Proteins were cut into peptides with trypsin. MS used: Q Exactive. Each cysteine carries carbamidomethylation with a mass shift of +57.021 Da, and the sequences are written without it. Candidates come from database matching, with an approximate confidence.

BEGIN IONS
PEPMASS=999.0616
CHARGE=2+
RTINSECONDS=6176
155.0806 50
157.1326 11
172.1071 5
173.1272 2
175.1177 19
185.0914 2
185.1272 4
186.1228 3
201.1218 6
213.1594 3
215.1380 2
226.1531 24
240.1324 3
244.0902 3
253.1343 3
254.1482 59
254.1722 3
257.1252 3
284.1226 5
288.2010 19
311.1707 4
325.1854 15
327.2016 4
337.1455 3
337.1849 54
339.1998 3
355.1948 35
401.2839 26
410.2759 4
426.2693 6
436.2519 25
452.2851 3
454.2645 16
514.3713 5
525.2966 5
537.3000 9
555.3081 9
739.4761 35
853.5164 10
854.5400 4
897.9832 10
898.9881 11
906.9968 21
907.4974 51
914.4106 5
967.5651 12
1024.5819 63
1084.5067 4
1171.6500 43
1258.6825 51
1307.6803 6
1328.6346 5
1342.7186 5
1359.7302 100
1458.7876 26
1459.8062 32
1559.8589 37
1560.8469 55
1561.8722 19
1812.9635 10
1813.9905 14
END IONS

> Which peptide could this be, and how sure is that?
AIPGVTVTSFGNNPQIILR
Certainty: confident

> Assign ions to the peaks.
155.0806 int PG; 157.1326 a2; 173.1272 int VT-CO; 175.1177 y1; 185.1272 b2; 201.1218 int VT; 254.1482 int PGV; 288.2010 y2; 339.1998 b4; 355.1948 int PGVT; 401.2839 y3; 452.2851 int PQII; 454.2645 int PGVTV; 514.3713 y4; 555.3081 int PGVTVT; 739.4761 y6; 853.5164 y7; 897.9832 y17-H2O++; 906.9968 y17++; 967.5651 y8; 1024.5819 y9; 1171.6500 y10; 1258.6825 y11; 1359.7302 y12; 1458.7876 y13

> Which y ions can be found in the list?
y1, y2, y3, y4, y6, y7, y8, y9, y10, y11, y12, y13 and y17.

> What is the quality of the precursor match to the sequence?
The deviation from the calculated m/z of 999.0626 is -1.0 ppm.

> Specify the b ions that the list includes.
b2 and b4.

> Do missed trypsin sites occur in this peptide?
No missed cleavages.